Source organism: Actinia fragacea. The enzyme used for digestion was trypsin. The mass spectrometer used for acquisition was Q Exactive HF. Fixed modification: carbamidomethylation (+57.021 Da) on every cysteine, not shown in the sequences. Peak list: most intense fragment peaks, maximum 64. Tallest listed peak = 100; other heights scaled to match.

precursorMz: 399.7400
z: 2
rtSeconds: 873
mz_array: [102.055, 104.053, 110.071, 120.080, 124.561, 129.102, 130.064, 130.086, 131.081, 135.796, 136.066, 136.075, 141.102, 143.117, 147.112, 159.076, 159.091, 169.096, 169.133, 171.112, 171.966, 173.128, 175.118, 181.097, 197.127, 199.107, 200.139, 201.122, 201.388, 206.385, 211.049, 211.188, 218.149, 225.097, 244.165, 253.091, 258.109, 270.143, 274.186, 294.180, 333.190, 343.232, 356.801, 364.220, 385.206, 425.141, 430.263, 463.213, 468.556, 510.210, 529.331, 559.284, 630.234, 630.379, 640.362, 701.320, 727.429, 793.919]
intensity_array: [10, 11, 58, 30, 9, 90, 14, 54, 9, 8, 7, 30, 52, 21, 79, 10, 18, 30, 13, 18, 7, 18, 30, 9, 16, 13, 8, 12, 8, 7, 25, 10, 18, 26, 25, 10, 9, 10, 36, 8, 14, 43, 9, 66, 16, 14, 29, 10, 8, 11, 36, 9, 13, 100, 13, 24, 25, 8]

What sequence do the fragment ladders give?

From precursor m/z 399.7400 and charge 2+, the neutral mass comes to 797.465 Da.

y ions in order from the C-terminus, measured from water plus a proton (19.018):
y1 147.112: +128.094 = K
y3 343.232: +196.120 = a mass that would fit P + V
y4 430.263: +87.031 = S
y5 529.331: +99.068 = V
y6 630.379: +101.048 = T
y7 727.429: +97.050 = P
Gap between the last y ion and the whole peptide (MH+): 71.04 = A

We read the b series from the N-terminus, starting from a proton (1.007):
b2 169.096: +168.089 = a mass that would fit A + P
b3 270.143: +101.047 = T

Partial sequence: APTVS[196.120]K.

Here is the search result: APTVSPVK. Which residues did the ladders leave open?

- PV: calculated 196.121, observed 196.120
Calculated mass 797.465 Da; observed 797.465 Da.

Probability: 0.99
Fragment assignments:
m/z 129.102: y1-H2O
m/z 130.086: y1-NH3
m/z 141.102: a2
m/z 147.112: y1
m/z 169.096: b2
m/z 270.143: b3
m/z 343.232: y3
m/z 364.220: y7++
m/z 385.206: int. PTVS
m/z 430.263: y4
m/z 529.331: y5
m/z 630.379: y6
m/z 727.429: y7